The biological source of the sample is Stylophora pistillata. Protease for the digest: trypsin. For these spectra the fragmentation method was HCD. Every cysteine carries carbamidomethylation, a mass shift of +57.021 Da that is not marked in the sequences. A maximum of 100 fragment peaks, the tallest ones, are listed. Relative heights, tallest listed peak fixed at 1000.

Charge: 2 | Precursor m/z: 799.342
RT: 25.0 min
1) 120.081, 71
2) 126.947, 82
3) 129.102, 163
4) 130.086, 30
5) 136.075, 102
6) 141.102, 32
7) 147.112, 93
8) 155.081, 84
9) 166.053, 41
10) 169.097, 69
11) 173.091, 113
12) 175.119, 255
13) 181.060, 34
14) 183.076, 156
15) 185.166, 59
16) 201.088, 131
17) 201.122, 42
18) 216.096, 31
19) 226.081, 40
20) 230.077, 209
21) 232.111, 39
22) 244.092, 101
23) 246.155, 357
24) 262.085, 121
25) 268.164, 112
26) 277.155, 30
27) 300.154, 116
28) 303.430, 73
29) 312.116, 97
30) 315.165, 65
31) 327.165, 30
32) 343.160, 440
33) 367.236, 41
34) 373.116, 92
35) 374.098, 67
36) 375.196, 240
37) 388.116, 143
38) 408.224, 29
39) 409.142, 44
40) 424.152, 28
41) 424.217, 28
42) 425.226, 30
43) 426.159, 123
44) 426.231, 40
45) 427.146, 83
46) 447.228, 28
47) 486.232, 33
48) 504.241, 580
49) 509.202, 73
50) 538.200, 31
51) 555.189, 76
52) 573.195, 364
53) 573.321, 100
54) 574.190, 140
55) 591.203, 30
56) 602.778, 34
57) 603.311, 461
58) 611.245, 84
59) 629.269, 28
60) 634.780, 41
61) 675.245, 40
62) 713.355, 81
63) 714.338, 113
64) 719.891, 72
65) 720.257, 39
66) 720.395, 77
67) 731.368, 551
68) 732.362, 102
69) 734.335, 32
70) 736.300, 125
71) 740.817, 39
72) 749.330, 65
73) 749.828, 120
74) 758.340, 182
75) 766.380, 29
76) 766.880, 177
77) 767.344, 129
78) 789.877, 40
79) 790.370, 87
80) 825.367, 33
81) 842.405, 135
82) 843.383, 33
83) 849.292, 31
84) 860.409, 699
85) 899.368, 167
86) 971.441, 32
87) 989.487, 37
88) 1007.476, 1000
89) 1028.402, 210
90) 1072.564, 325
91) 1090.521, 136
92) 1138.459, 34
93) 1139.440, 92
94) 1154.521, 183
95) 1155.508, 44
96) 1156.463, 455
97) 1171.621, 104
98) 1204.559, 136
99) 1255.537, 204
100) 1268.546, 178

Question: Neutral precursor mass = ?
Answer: 1596.669 Da, which is the difference m/z − 1.00728 multiplied by 2.

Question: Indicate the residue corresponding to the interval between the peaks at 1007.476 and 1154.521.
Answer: It works out to 147.045, which fits methionine (M) with oxidation (residue mass 147.035).

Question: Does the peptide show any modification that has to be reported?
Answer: Yes. To be listed: oxidation on M5.

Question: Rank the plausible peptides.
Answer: EAENM(ox)FEQVEEAR
Confidence: high

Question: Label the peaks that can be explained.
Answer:
Imm-F 120.081
a2 173.091
y1 175.119
b2-H2O 183.076
b2 201.088
int. EN-CO 216.096
int. EN-H2O 226.081
int. EN 244.092
y2 246.155
int. NM(ox) 262.085
b3-H2O 312.116
y3 375.196
int. M(ox)FE 424.152
b4-H2O 426.159
b4-NH3 427.146
y4-H2O 486.232
y4 504.241
b5-H2O 573.195
b5 591.203
y10-CH4SO^2 602.778
y5 603.311
y10^2 634.780
y6-H2O 713.355
y6-NH3 714.338
b6-H2O 720.257
y6 731.368
precursor-CH4SO^2 767.344
y7-H2O 842.405
y7-NH3 843.383
y7 860.409
y8 1007.476
y9-CH4SO 1090.521
y9 1154.521
y10-CH4SO 1204.559
y10 1268.546

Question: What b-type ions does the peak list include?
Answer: b2 and b5.

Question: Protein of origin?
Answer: Vesicular inhibitory amino acid transporter (slc32a1, A0A2B4SH63), residues 487 to 499.

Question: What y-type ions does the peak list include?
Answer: y1, y2, y3, y4, y5, y6, y7, y8, y9 and y10.

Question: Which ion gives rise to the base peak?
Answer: That peak, m/z 1007.476, is y8: the last 8 residues (FEQVEEAR), charge 1+.